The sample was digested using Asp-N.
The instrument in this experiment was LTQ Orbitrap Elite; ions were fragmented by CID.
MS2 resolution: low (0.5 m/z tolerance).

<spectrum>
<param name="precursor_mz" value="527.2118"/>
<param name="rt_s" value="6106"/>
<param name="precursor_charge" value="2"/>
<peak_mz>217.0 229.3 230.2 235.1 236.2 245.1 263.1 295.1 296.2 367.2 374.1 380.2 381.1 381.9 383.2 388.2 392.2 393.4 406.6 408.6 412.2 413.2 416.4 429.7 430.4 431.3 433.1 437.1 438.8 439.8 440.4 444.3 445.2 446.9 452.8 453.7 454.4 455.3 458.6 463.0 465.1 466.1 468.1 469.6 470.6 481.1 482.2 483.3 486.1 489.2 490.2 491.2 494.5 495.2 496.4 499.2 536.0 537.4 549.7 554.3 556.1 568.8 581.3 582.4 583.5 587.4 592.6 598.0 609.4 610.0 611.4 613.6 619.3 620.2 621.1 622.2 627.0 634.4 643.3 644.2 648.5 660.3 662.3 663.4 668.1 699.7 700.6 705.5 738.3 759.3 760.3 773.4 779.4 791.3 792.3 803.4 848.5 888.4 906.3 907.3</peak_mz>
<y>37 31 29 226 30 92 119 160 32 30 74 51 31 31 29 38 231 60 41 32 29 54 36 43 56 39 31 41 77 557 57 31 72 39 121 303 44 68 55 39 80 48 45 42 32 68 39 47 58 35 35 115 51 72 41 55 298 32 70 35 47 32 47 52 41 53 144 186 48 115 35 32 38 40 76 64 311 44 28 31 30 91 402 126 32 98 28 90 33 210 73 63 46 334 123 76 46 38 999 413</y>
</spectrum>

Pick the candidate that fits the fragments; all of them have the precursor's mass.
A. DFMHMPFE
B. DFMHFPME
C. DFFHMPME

It's A: DFMHMPFE.

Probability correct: 99%
Annotated peaks: 235.1 is a2+ | 245.1 is b2-H2O+ | 263.1 is b2+ | 295.1 is y2+ | 392.2 is y3+ | 393.4 is y3+ isotope | 453.7 is b7++ | 644.2 is b5-H2O+ | 660.3 is y5+ | 662.3 is b5+ | 663.4 is b5+ isotope | 759.3 is b6+ | 760.3 is b6+ isotope | 791.3 is y6+ | 792.3 is y6+ isotope | 888.4 is b7-H2O+ | 906.3 is b7+ | 907.3 is b7+ isotope